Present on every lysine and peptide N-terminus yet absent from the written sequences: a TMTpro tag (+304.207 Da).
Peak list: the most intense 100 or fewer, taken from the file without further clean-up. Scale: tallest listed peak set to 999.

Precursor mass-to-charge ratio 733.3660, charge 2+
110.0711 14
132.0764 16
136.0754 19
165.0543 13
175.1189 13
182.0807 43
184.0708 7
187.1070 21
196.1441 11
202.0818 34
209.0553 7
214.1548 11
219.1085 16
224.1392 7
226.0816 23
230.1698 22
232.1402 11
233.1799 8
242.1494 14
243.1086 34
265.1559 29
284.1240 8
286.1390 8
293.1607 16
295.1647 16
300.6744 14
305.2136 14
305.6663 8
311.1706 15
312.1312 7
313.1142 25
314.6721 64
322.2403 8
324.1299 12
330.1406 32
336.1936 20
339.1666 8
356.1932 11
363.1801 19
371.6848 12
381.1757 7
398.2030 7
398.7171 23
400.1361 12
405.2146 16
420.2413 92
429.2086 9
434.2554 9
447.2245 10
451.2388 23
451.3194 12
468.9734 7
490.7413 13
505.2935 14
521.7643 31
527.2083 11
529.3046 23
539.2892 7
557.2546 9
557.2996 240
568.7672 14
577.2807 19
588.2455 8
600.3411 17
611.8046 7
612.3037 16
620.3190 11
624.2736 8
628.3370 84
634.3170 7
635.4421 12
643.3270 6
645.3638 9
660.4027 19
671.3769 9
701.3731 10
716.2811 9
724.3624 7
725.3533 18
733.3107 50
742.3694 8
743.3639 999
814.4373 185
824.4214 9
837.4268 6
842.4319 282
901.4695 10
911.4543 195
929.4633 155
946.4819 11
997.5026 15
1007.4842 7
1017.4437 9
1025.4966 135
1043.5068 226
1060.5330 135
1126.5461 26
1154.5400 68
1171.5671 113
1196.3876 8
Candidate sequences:
1. DHADVSNQLY | 99%
Modified residues: only the fixed ones
Formula: C57[13C]7H97N15[15N]2O22
Calculated monoisotopic mass: 1464.7170 Da
Intensity explained: 76%
Cleavages seen: 9 of 9
Organism: Mus musculus
Termini: one end was not made by the enzyme
Residues the ladder does not order: none
Interpreted peaks:
| m/z | ion |
|---|---|
| 110.0711 | immonium H |
| 136.0754 | immonium Y |
| 182.0807 | y1 |
| 184.0708 | int SN-H2O |
| 187.1070 | int VS |
| 202.0818 | int SN |
| 214.1548 | int QL-CO |
| 242.1494 | int QL |
| 243.1086 | int NQ |
| 286.1390 | int ADV |
| 295.1647 | y2 |
| 305.2136 | whole tag |
| 312.1312 | int SNQ-H2O |
| 324.1299 | int HAD |
| 330.1406 | int SNQ |
| 356.1932 | int NQL |
| 405.2146 | y3-H2O |
| 420.2413 | b1 |
| 429.2086 | int VSNQ |
| 529.3046 | a2 |
| 539.2892 | b2-H2O |
| 557.2996 | b2 |
| 577.2807 | b8-H2O 2+ |
| 600.3411 | a3 |
| 628.3370 | b3 |
| 634.3170 | b9-NH3 2+ |
| 724.3624 | prec-H2O 2+ |
| 725.3533 | b4-H2O |
| 743.3639 | b4 |
| 814.4373 | a5 |
| 824.4214 | b5-H2O |
| 842.4319 | b5 |
| 901.4695 | a6 |
| 911.4543 | b6-H2O |
| 929.4633 | b6 |
| 1025.4966 | b7-H2O |
| 1043.5068 | b7 |
| 1154.5400 | b8-NH3 |
| 1171.5671 | b8 |

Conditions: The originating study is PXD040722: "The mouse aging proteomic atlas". The sample under study is from Mus musculus. The sample: strain: C57BL/6J; genotype: wild type; mixed in run: ages 6, 15, 24 and 30 months. Digestion enzyme: trypsin. These spectra were measured on Orbitrap Fusion Lumos.